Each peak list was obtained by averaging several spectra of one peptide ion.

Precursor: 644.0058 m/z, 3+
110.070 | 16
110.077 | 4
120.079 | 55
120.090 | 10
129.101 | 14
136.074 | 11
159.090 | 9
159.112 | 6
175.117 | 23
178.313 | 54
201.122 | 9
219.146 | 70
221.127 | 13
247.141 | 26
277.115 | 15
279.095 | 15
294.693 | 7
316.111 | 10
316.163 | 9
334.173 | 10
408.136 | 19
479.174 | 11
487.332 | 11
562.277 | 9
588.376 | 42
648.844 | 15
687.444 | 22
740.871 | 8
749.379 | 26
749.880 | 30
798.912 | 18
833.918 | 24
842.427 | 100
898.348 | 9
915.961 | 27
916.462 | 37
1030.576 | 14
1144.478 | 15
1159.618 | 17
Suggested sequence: VFSVSNHEEDVVTALKR
Confidence: confident, 99%
Explained intensity: 75%
Cleavages seen: 12 of 16
Protein's organism: Escherichia coli
Order not fixed by the main ion series: S5-N6, E9-D10, A14-K16
Fragment annotation:
110.070 | 16 <imm. H>
110.077 | 4 <n/a>
120.079 | 55 <imm. F>
120.090 | 10 <n/a>
129.101 | 14 <n/a>
136.074 | 11 <n/a>
159.090 | 9 <n/a>
159.112 | 6 <n/a>
175.117 | 23 <y1>
178.313 | 54 <n/a>
201.122 | 9 <internal VT>
219.146 | 70 <a2>
221.127 | 13 <n/a>
247.141 | 26 <b2>
277.115 | 15 <n/a>
279.095 | 15 <n/a>
294.693 | 7 <y5++>
316.111 | 10 <n/a>
316.163 | 9 <b3-H2O>
334.173 | 10 <b3>
408.136 | 19 <n/a>
479.174 | 11 <n/a>
487.332 | 11 <y4>
562.277 | 9 <n/a>
588.376 | 42 <y5>
648.844 | 15 <y11++>
687.444 | 22 <y6>
740.871 | 8 <y13-NH3++>
749.379 | 26 <y13++>
749.880 | 30 <y13++ isotope>
798.912 | 18 <y14++>
833.918 | 24 <y15-NH3++>
842.427 | 100 <y15++>
898.348 | 9 <n/a>
915.961 | 27 <y16++>
916.462 | 37 <y16++ isotope>
1030.576 | 14 <y9>
1144.478 | 15 <b10>
1159.618 | 17 <y10>

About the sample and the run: The material is from Escherichia coli. Ion dissociation was performed by HCD.